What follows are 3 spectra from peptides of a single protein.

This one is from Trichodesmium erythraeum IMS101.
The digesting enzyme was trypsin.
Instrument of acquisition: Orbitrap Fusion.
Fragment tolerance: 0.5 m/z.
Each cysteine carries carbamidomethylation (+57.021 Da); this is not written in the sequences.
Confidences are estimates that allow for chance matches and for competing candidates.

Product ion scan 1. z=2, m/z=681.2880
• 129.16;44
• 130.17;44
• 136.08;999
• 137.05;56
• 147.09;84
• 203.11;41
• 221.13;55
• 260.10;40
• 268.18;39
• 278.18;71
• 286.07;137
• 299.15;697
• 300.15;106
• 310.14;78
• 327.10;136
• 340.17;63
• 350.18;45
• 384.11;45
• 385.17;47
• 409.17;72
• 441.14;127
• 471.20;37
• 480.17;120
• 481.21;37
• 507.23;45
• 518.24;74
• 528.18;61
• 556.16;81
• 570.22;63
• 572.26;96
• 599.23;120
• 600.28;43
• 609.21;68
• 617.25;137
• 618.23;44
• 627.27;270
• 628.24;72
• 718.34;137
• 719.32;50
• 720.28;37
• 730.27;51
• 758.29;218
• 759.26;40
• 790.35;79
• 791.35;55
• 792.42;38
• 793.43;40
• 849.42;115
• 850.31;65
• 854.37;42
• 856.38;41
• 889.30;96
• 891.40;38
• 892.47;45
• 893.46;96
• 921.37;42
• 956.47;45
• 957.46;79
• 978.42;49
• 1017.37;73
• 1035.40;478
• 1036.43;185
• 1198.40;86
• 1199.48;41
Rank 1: YYGEMTHAMMK
ID confidence: almost certain, 99%
Annotated peaks: y1 at 147.09; y2 at 278.18; y3 at 409.17; y4 at 480.17; y5 at 617.25; y6 at 718.34; y7 at 849.42; y8 at 978.42; y9 at 1035.40; y9^2+ at 518.24; y10 at 1198.40; b2 at 327.10; b3 at 384.11; y1-18 at 129.16; y2-18 at 260.10; y9-18 at 1017.37; a2 at 299.15; a7 at 854.37; y5-18 or b10-18^2+ at 599.23; y4 isotope at 481.21; y5 isotope at 618.23; y6 isotope at 719.32; y7 isotope at 850.31; y9 isotope at 1036.43; y10 isotope at 1199.48

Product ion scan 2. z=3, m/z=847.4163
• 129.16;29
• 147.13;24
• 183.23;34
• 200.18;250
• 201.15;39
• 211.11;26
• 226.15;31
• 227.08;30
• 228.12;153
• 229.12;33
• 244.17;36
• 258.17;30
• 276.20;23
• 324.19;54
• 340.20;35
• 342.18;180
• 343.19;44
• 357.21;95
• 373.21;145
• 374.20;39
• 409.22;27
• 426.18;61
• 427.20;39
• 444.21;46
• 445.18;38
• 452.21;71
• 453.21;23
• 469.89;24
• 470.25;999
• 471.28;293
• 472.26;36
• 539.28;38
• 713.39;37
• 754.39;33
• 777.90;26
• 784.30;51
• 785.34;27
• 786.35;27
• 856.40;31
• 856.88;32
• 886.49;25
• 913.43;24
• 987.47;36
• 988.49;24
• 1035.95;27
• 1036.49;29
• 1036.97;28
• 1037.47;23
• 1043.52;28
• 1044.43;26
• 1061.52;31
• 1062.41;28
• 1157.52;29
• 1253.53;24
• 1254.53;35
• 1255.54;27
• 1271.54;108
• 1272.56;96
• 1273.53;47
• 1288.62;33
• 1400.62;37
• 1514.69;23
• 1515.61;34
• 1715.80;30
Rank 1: NLESIDKPIYNHETGMIDPPEK
ID confidence: almost certain, 99%
Annotated peaks: y1 at 147.13; y2 at 276.20; y3 at 373.21; y4 at 470.25; y8 at 886.49; y9 at 987.47; y11 at 1253.53; b2 at 228.12; b3 at 357.21; b4 at 444.21; b15^2+ at 856.40; b18^2+ at 1035.95; y1-18 at 129.16; y2-18 at 258.17; y4-18 at 452.21; b2-17 at 211.11; b3-17 at 340.20; b4-18 at 426.18; b5-18 at 539.28; a2 at 200.18; y3 isotope at 374.20; y4 isotope at 471.28; y9 isotope at 988.49

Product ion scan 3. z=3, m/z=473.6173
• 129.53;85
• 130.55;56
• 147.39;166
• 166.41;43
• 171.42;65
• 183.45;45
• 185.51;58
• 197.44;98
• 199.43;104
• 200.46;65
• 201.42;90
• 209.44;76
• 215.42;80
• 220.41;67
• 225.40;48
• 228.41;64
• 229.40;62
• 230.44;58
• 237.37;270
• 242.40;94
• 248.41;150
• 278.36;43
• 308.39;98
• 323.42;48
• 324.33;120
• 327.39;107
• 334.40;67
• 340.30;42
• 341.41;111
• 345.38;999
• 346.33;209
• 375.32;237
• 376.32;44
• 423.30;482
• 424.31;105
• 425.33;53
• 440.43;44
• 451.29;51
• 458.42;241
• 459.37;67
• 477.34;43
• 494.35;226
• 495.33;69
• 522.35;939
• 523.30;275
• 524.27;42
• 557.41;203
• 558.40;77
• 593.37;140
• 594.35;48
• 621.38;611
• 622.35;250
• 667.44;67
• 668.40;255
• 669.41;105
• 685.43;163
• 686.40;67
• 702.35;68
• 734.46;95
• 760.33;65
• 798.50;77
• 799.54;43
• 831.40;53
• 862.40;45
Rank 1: VHADVVIQVLPTK
ID confidence: almost certain, 99%
Annotated peaks: y1 at 147.39; y2 at 248.41; y3 at 345.38; y4 at 458.42; y5 at 557.41; y6 at 685.43; y7 at 798.50; b2 at 237.37; b3 at 308.39; b4 at 423.30; b5 at 522.35; b6 at 621.38; b7 at 734.46; y3-18 at 327.39; a5 at 494.35; b4 isotope at 424.31; y4 isotope at 459.37; b5 isotope at 523.30; y5 isotope at 558.40; b6 isotope at 622.35; y6 isotope at 686.40; y7 isotope at 799.54

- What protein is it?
  phosphoribulokinase (Tery_3654, Q10YF7).

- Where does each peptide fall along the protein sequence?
  NLESIDKPIYNHETGMIDPPEK (79-100), VHADVVIQVLPTK (176-188), YYGEMTHAMMK (283-293).

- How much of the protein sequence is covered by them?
  Covered residues: 46/336 (14%).